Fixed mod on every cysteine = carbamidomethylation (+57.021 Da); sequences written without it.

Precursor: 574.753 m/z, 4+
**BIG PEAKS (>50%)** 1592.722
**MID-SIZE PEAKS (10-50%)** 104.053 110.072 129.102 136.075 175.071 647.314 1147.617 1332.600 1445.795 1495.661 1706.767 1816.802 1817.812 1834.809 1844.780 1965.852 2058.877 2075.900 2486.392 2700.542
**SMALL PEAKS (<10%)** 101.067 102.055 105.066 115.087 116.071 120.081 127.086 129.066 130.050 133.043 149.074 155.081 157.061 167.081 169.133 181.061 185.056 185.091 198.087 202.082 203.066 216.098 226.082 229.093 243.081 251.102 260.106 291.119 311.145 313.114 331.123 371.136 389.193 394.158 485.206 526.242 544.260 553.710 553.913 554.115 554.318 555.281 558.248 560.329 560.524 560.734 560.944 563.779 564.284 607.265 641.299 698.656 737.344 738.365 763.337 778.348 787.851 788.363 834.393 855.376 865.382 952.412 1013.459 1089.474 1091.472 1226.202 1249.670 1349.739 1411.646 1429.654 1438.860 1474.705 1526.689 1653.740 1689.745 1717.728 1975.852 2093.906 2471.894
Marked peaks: {"y3+": 394.158, "y5+": 647.314, "y6+": 778.348, "y7+": 865.382, "y8+": 952.412, "y9+": 1089.474, "y11+": 1332.600, "y12+": 1495.661, "y13+": 1592.722, "y14+": 1706.767, "y15+": 1834.809, "y16+": 1965.852, "y17+": 2093.906, "y17+++": 698.656, "b2+": 203.066, "b3+": 331.123, "y13-H2O++": 787.851, "y13-NH3++": 788.363, "y14-NH3+": 1689.745, "y15-H2O+": 1816.802, "y15-NH3+": 1817.812, "y17-H2O+": 2075.900, "b2-H2O+": 185.056, "b3-H2O+": 313.114, "a2+": 175.071, "SQ-H2O internal": 198.087, "SQ internal": 216.098, "YS internal": 251.102, "QM internal": 260.106, "YSRH internal": 544.260, "imm(M)": 104.053, "imm(H)": 110.072, "imm(Y)": 136.075}
Candidate peptides:
1) DSQMQNPYSRHSSMPRPDY (prob. 99%)
Modified residues: none | Intensity explained: 57% | Cleavages seen: 13 of 18 | Species: Homo sapiens | Measured neutral mass: 2294.983 Da

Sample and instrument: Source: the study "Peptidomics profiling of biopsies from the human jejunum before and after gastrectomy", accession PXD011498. The sample was obtained from Homo sapiens. Conditions of this sample: material: jejunum biopsy tissue; extract: peptides, guanidine HCl homogenate, acetonitrile precipitation, HLB solid phase extraction, reduced and alkylated. The samples were not digested with a protease. The instrument was Q Exactive.